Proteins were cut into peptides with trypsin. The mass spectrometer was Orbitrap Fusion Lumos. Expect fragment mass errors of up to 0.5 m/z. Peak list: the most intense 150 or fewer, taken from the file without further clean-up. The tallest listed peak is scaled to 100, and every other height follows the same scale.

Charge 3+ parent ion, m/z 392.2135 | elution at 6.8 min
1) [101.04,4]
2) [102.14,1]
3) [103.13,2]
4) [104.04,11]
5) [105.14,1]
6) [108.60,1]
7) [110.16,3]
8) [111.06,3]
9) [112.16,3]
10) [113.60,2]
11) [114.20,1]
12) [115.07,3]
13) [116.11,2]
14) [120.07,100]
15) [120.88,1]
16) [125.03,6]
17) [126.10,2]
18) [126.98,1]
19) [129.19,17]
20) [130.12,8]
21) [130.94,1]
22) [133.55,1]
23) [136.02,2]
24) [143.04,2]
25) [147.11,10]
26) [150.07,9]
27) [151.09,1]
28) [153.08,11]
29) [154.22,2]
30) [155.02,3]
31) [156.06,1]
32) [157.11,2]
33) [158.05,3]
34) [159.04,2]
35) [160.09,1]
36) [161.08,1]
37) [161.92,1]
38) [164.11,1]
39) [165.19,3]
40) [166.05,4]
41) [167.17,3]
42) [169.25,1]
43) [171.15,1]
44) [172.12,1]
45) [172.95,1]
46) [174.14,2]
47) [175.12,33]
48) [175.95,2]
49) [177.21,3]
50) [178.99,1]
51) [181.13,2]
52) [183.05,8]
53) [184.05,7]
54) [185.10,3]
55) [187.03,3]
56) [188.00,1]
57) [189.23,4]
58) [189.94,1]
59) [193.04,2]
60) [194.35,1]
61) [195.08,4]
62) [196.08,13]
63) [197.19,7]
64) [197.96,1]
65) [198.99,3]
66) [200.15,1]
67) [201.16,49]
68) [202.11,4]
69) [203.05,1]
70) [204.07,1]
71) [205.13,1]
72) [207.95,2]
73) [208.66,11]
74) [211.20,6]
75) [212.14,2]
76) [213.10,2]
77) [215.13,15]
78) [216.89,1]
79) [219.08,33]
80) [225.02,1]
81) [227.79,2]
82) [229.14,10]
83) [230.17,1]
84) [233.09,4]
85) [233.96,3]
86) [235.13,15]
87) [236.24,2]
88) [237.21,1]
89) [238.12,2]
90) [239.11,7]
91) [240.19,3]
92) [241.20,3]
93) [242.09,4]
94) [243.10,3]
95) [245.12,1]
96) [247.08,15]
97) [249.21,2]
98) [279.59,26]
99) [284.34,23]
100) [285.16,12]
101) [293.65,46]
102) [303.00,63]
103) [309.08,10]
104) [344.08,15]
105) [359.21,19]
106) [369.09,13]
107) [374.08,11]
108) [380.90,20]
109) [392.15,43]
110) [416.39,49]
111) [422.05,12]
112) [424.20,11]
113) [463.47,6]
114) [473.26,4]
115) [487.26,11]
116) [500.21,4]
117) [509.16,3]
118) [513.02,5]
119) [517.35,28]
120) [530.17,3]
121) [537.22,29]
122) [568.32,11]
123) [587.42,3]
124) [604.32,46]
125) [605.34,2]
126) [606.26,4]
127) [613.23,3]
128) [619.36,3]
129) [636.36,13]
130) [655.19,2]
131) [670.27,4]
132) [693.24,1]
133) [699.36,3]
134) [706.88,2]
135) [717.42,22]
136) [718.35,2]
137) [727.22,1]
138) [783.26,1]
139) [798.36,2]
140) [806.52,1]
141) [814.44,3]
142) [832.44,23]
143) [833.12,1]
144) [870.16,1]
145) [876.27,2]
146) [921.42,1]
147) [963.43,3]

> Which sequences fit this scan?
{"NPMDLSTIKR": 0.99}

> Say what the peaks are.
| m/z | ion |
|---|---|
| 104.04 | imm(M) |
| 157.11 | y1-H2O+ |
| 158.05 | y1-NH3+ |
| 175.12 | y1+ |
| 195.08 | b2-NH3+ |
| 208.66 | y3++ |
| 293.65 | y5-H2O++ |
| 303.00 | y5++ or y2+ |
| 359.21 | y6++ |
| 416.39 | y3+ |
| 517.35 | y4+ |
| 604.32 | y5+ |
| 605.34 | y5+ 13C |
| 717.42 | y6+ |
| 718.35 | y6+ 13C |
| 832.44 | y7+ |
| 963.43 | y8+ |

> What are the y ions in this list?
y1, y3, y4, y5, y6, y7 and y8.

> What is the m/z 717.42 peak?
Peak m/z 717.42 -> y6+: the last 6 residues (LSTIKR), charge 1+.